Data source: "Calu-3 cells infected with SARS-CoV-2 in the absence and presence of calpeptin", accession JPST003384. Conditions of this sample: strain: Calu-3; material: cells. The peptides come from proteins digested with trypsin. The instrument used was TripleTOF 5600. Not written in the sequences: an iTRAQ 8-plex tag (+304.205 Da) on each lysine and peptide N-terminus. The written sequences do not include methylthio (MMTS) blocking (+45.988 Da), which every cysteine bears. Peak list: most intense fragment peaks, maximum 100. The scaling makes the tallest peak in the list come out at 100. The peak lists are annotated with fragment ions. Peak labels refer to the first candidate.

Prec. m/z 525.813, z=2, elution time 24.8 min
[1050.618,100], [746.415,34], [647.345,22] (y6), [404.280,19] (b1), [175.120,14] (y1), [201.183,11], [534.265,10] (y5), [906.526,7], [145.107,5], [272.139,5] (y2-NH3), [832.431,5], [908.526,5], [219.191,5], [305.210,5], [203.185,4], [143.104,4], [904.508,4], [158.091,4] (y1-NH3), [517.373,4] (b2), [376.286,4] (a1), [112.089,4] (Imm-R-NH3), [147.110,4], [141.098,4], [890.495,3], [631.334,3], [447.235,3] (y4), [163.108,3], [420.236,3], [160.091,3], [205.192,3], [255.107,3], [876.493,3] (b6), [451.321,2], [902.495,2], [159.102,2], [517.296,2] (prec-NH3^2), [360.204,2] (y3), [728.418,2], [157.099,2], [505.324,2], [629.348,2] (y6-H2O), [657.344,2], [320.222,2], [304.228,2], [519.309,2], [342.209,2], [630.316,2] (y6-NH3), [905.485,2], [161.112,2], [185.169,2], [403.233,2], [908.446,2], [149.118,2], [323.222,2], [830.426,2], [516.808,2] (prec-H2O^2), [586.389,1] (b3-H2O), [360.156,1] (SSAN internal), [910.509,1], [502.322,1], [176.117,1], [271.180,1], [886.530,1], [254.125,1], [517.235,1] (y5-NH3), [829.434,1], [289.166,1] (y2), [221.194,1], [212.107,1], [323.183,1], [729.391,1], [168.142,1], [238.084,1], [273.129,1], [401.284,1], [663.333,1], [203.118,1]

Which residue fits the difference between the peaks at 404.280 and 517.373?
gap=113.093; residue=leucine or isoleucine (L/I); residue mass=113.084

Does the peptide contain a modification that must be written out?
No, none to report.

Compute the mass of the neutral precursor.
Neutral mass: 1049.611 Da; formula: (m/z − 1.00728) × 2.

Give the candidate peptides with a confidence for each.
VISSANR, probability 99%

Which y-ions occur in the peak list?
y1, y2, y3, y4, y5 and y6.

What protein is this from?
Large ribosomal subunit protein uL2 (RPL8, P62917), residues 157 to 163.

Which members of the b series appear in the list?
b1, b2 and b6.

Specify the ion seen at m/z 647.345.
m/z 647.345: y6, the last 6 residues (ISSANR), charge 1+.